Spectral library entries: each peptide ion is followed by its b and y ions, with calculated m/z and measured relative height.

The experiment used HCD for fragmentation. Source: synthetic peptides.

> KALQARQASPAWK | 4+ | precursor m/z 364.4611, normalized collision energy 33
147.113[39] (y1)
200.139[15] (b2)
221.145[3] (b4²⁺)
223.478[1] (b6³⁺)
251.145[59] (y4²⁺)
266.164[2] (b7³⁺)
289.843[1] (b8³⁺)
294.661[1] (y5²⁺)
313.223[12] (b3)
318.854[2] (b9³⁺)
333.192[90] (y2)
334.714[40] (b6²⁺)
351.205[1] (b10³⁺)
398.743[100] (b7²⁺)
404.229[50] (y3)
434.262[57] (b8²⁺)
441.282[2] (b4)
477.778[17] (b9²⁺)
501.282[87] (y4)
507.778[2] (y9²⁺)
512.319[1] (b5)
588.314[1] (y5)
796.479[2] (b7)
867.516[1] (b8)

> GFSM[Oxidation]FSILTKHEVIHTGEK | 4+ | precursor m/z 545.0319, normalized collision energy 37
147.113[100] (y1)
205.097[29] (b2)
286.145[19] (y5²⁺)
292.129[22] (b3)
333.177[62] (y3)
434.225[90] (y4)
525.272[68] (y9²⁺)
571.283[80] (y5)
580.321[19] (y15³⁺)
589.320[27] (y10²⁺)
629.333[21] (y16³⁺)
634.657[19] (b17³⁺)
639.844[33] (y11²⁺)
684.367[49] (y6)
696.386[38] (y12²⁺)
796.444[33] (y14²⁺)
869.978[29] (y15²⁺)
912.479[41] (y8)
1049.537[59] (y9)

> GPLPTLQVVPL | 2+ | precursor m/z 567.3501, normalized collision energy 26
229.155[100] (y2)
268.166[2] (b3)
328.223[3] (y3)
707.409[4] (b7)
806.477[14] (b8)
905.545[52] (b9)

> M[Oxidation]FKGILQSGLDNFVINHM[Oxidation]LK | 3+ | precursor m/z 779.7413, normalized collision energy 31
147.113[34] (y1)
260.197[15] (y2)
295.111[19] (b2)
386.213[15] (y6²⁺)
407.232[20] (y3)
417.731[9] (b7²⁺)
423.206[8] (b3)
435.747[15] (y7²⁺)
480.228[9] (b4)
489.758[8] (b9²⁺)
509.281[9] (y8²⁺)
544.291[28] (y4)
546.299[11] (b10²⁺)
566.303[25] (y9²⁺)
593.312[34] (b5)
603.813[15] (b11²⁺)
623.816[14] (y10²⁺)
658.334[50] (y5)
660.834[14] (b12²⁺)
706.396[48] (b6)
708.869[11] (y12²⁺)
734.369[43] (b13²⁺)
771.418[100] (y6)
816.414[10] (y14²⁺)
834.454[21] (b7)
870.487[61] (y7)
872.956[13] (y15²⁺)
921.486[8] (b8)
958.009[15] (y17²⁺)
1017.555[21] (y8)
1131.598[12] (y9)
1206.619[14] (b11)
1246.625[18] (y10)

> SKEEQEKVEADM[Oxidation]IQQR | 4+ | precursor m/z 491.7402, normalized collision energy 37
173.092[3] (b3²⁺)
175.119[30] (y1)
216.134[23] (b2)
303.178[44] (y2)
345.177[10] (b3)
346.181[2] (y5²⁺)
363.180[2] (b9³⁺)
431.236[100] (y3)
439.213[2] (y7²⁺)
474.219[8] (b4)
479.746[3] (b8²⁺)
544.320[41] (y4)
579.786[10] (b10²⁺)
597.281[2] (b15³⁺)
602.278[7] (b5)
626.307[3] (y15³⁺)
637.299[34] (b11²⁺)
710.817[2] (b12²⁺)
731.321[10] (b6)
859.416[6] (b7)
958.484[3] (b8)
1158.564[2] (b10)

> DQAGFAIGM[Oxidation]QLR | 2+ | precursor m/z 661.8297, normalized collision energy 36
175.119[21] (y1)
244.093[100] (b2)
288.203[5] (y2)
315.130[22] (b3)
367.205[1] (y6²⁺)
372.151[11] (b4)
416.262[7] (y3)
519.220[3] (b5)
540.287[1] (y10²⁺)
563.297[4] (y4)
590.257[3] (b6)
620.318[49] (y5)
733.403[26] (y6)
804.440[30] (y7)
951.508[8] (y8)
1008.530[19] (y9)
1079.567[13] (y10)
1148.541[1] (b11)

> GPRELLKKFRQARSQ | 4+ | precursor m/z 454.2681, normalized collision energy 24
147.076[28] (y1)
277.158[5] (b5²⁺)
340.861[8] (y8³⁺)
383.560[23] (y9³⁺)
397.748[5] (b7²⁺)
409.256[9] (b10³⁺)
421.254[9] (y10³⁺)
440.225[26] (b4)
446.741[30] (y7²⁺)
458.949[65] (y11³⁺)
461.795[7] (b8²⁺)
510.789[100] (y8²⁺)
553.309[23] (b5)
556.665[24] (b14³⁺)
574.836[77] (y9²⁺)
589.305[5] (y5)
631.378[15] (y10²⁺)
666.393[40] (b6)
794.488[7] (b7)